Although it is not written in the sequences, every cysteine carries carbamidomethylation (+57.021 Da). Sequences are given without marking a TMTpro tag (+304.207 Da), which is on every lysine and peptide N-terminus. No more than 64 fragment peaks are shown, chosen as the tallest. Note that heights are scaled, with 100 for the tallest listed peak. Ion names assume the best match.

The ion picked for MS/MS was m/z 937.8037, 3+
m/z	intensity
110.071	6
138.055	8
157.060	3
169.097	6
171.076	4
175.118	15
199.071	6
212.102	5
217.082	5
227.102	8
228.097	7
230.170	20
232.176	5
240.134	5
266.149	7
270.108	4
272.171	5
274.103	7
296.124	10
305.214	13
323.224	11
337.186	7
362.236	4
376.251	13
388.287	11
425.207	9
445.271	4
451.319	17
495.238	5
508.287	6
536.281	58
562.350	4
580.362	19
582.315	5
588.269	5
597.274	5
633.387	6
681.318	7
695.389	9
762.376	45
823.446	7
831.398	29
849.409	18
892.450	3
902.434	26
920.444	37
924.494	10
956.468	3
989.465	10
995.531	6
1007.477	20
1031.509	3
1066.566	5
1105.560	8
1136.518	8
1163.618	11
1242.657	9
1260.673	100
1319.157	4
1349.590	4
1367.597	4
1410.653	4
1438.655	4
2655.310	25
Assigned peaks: 451.319 [y1], 580.362 [y2], 695.389 [y3], 823.446 [y4], 924.494 [y5], 995.531 [y6], 1066.566 [y7], 1163.618 [y8], 582.315 [y8²⁺], 1260.673 [y9], 376.251 [b1], 536.281 [b2], 762.376 [b4], 849.409 [b5], 920.444 [b6], 1007.477 [b7], 1136.518 [b8], 1367.597 [b11], 562.350 [y2-H2O], 1242.657 [y9-H2O], 831.398 [b5-H2O], 902.434 [b6-H2O], 989.465 [b7-H2O], 1349.590 [b11-H2O], 508.287 [a2], 892.450 [a6], 169.097 [internal PA], 199.071 [internal ES-H2O], 217.082 [internal ES], 227.102 [internal PE], 240.134 [internal PAA], 266.149 [internal PPA], 274.103 [internal SEG], 337.186 [internal PPAA], 305.214 [cleaved tag]
Call: ACPESASEGSSALPPAATQDEK [secure]
Modifications: only the fixed ones
Elemental formula: C105[13C]14H193N27[15N]4O44S
Theoretical neutral mass: 2810.3889 Da
Precursor error: +0.1 ppm
Share of listed intensity explained: 72%
Bonds covered: 17 of 21
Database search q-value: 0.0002
Taxon: Mus musculus
Residues whose order the peaks leave open: P3-E4, G9-S11, A12-L13

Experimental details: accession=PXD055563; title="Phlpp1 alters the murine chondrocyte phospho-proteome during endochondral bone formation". Source species: Mus musculus. Recorded for this sample: material: chondrocytes; extract: total protein (unenriched); fraction: 02. Proteins were digested with trypsin. These spectra were measured on Orbitrap Fusion Lumos.